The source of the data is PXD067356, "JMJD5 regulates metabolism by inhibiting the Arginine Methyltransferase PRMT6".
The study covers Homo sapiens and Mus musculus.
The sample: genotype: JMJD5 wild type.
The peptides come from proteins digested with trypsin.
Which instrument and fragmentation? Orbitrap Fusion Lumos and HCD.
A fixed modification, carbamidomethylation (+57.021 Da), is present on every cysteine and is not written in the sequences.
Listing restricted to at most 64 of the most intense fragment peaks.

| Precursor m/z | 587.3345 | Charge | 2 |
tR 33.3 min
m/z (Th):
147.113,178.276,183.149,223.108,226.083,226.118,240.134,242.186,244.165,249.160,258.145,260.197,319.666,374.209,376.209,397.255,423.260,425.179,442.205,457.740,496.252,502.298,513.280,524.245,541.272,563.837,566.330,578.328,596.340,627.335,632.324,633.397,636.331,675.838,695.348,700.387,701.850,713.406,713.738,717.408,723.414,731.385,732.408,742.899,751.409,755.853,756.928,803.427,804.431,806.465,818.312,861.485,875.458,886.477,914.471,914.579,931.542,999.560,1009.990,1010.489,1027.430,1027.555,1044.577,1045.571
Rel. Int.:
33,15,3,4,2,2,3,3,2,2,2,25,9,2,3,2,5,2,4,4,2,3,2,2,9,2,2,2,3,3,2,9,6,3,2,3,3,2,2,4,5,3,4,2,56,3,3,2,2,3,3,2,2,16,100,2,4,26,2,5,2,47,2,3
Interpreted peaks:
y1+ 147.113
y2+ 260.197
y3+ 423.260
y5+ 633.397
b4+ 442.205
b5+ 541.272
b6++ 319.666
b7+ 751.409
b7++ 376.209
b8+ 914.471
b8++ 457.740
b9+ 1027.555
y2-H2O+ 242.186
b4-NH3+ 425.179
b5-NH3+ 524.245
a5+ 513.280
a7+ 723.414
a8+ 886.477
a9+ 999.560
precursor-H2O++ 578.328
internal PLY 374.209
Proposed peptide: [-17.0265]-QSSRVPLYIK, probability 98%
Modifications: cyclisation to pyroglutamate on the N-terminus
Mass error: -0.8 ppm
Matched intensity: 74%
Precursor neutral mass: 1172.654 Da